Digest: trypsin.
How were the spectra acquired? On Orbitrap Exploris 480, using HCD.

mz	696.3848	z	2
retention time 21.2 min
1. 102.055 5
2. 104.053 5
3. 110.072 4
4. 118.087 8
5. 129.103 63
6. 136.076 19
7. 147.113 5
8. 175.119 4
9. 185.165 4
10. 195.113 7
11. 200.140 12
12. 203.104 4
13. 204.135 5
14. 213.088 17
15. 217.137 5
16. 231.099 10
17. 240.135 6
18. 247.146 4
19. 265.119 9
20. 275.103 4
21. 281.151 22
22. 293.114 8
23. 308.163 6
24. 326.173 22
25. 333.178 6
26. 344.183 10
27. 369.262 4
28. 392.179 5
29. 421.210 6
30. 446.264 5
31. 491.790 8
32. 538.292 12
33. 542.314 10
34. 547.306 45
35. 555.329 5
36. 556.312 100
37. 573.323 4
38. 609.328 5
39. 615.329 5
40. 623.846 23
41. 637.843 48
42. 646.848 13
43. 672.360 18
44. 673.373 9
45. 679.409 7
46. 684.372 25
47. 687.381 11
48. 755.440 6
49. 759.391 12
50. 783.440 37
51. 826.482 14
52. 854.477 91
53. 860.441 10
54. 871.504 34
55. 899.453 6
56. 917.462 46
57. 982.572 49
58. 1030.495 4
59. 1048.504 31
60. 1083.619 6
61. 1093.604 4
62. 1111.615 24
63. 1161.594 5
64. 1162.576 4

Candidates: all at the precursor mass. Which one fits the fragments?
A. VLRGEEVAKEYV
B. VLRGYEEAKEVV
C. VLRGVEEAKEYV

A, i.e. VLRGEEVAKEYV.

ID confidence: almost certain
Peak identities:
ion	m/z
Imm-E	102.06
y1	118.09
Imm-Y	136.08
a2	185.17
internal-AK	200.14
internal-EY-CO	265.12
internal-EY-H2O	275.10
y2	281.15
internal-EY	293.11
b3	369.26
internal-KEY	421.21
b9^2+	491.79
y4	538.29
b10-H2O^2+	547.31
b5	555.33
b10^2+	556.31
y5	609.33
b11^2+	637.84
y11^2+	646.85
b6	684.37
prec-H2O^2+	687.38
a7	755.44
b7	783.44
a8	826.48
b8	854.48
b9	982.57
a10	1083.62
b10-H2O	1093.60
b10	1111.62
y10-H2O	1161.59
y10-NH3	1162.58
Another precursor seems to contribute: ETIMGTSPEIEGK/2 at m/z 696.34, with y1 147.11, y2 204.14, b2 231.10, y3 333.18, b3 344.18, y4 446.26, y6 672.36, y7 759.39, y8 860.44, y9 917.46, y10 1048.50